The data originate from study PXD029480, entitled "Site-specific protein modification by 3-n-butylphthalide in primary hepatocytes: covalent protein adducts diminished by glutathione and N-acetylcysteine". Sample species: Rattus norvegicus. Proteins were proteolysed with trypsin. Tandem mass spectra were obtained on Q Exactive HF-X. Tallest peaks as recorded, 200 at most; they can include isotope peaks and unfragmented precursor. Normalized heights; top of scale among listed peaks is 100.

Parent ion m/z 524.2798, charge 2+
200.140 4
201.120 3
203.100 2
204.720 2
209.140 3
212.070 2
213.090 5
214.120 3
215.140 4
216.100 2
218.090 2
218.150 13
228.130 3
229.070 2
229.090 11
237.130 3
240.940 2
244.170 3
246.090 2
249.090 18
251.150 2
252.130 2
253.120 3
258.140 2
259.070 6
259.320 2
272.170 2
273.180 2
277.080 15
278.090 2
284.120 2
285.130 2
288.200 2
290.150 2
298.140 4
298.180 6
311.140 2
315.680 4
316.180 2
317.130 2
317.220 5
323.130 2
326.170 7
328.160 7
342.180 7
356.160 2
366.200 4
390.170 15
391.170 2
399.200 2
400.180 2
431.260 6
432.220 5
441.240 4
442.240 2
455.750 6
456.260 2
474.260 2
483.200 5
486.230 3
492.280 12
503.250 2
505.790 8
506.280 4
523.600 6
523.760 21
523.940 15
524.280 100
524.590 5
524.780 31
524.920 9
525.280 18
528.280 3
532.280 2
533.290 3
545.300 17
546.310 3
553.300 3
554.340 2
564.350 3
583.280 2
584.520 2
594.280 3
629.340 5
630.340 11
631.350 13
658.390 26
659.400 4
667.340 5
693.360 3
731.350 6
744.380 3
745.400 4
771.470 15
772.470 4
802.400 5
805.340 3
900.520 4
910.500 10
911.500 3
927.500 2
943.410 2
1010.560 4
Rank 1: M[+15.9949]ELINNVAK
Assignment confidence: high, 99%
Competing matches: -
Elemental formula: C44H78N12O15S; Calculated mass: 1046.5430 Da; Precursor mass error: +1.9 ppm; Backbone bonds with an ion: 7 of 8; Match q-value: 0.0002; Measured neutral mass: 1046.545 Da; Termini: one end was not made by the enzyme
Marked peaks:
524.280  parent^2+
524.780  parent^2+ M+1
658.390  y(6)
249.090  a(2)
525.280  parent^2+ M+2
545.300  y(5)
390.170  b(3)
277.080  b(2)
771.470  y(7)
218.150  y(2)
492.280  parent-CH4SO^2+
328.160  NNV internal
342.180  INN internal
326.170  b(3)-CH4SO
259.070  b(2)-H2O
731.350  b(6)
431.260  y(4)
317.220  y(3)
667.340  b(6)-CH4SO
900.520  y(8)
772.470  y(7) M+1
200.140  y(2)-H2O
528.280  y(5)-NH3
201.120  y(2)-NH3
553.300  b(5)-CH4SO
399.200  NNVA internal
391.170  b(3) M+1
503.250  b(4)